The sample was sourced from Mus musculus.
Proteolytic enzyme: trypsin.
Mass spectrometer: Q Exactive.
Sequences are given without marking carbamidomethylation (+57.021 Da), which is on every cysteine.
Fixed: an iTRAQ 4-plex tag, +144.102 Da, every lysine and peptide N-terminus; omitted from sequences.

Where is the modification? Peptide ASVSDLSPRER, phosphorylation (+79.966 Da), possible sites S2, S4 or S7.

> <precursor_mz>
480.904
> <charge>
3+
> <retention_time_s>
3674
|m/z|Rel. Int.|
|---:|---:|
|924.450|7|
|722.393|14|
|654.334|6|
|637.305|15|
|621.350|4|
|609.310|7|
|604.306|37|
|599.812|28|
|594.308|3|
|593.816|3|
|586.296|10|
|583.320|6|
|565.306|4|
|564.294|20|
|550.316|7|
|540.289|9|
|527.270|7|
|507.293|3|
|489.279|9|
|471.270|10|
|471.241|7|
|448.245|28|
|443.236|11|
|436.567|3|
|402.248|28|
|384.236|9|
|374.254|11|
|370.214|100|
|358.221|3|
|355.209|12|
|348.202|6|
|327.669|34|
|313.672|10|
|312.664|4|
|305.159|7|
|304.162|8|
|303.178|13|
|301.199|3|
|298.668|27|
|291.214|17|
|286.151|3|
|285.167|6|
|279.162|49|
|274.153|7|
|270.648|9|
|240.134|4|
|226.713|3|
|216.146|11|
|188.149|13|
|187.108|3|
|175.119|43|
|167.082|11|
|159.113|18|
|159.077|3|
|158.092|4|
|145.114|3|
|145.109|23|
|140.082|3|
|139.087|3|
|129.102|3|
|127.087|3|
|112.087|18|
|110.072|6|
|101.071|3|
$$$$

The assignment to S7 agrees with b4 at 489.279 and b5 at 604.306, while the assignment to S4 does not. There is a fit between b2 at 303.178, b3 at 402.248 and b5 at 604.306 and S7, and none between b2 at 303.178, b3 at 402.248 and b5 at 604.306 and S2. Position of the modification: S7. Written out: ASVSDLS[Phospho]PRER.

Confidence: almost certain, 99%
Explained peaks: 370.214 (y6-H3PO4^2), 279.162 (y4^2), 175.119 (y1), 604.306 (b5), 402.248 (b3), 448.245 (precursor-H3PO4^3), 145.109 (tag ion), 564.294 (y10-H3PO4^2), 159.113 (SV-CO internal), 112.087 (immonium R-NH3), 188.149 (a1), 303.178 (b2), 374.254 (a3), 216.146 (b1), 443.236 (y3-NH3), 586.296 (b5-H2O), 313.672 (y5-H3PO4^2), 471.270 (b4-H2O), 270.648 (y4-NH3^2), 489.279 (b4), 540.289 (y4-NH3), 384.236 (b3-H2O), 304.162 (y2), 471.241 (y8-H3PO4^2), 285.167 (b2-H2O), 158.092 (y1-NH3), 286.151 (y2-H2O), 187.108 (SV internal)